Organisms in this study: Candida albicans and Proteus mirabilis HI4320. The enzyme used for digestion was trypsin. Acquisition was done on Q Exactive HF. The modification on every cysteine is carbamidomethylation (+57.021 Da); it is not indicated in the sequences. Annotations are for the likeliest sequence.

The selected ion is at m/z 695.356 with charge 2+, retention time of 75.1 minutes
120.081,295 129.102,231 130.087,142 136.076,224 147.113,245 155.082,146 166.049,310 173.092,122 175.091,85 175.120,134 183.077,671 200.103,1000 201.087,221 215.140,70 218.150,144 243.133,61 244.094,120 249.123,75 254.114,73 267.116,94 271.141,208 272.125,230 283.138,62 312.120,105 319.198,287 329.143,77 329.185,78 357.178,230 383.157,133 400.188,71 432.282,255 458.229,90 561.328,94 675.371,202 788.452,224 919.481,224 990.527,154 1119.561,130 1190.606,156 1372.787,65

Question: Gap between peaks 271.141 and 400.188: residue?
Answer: A difference of 129.047 is observed; it matches glutamate (E), residue mass 129.043.

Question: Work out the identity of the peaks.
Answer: 200.10 b2, 183.08 b2-NH3, 319.20 y3, 432.28 y4, 147.11 y1, 129.10 y1-H2O, 272.13 internal AEA, 357.18 internal LNE, 919.48 y8, 788.45 y7, 201.09 internal AE, 271.14 b3, 675.37 y6, 1190.61 y11, 990.53 y9, 155.08 internal TA-H2O, 218.15 y2, 130.09 y1-NH3, 383.16 b4-NH3, 1119.56 y10, 173.09 internal TA, 244.09 internal NE, 561.33 y5, 329.19 y6-H2O++, 329.14 internal QAE, 254.11 b3-NH3, 400.19 b4, 215.14 internal LT, 243.13 internal EL

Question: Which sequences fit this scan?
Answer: AQAEAMLNELTAK (0.99)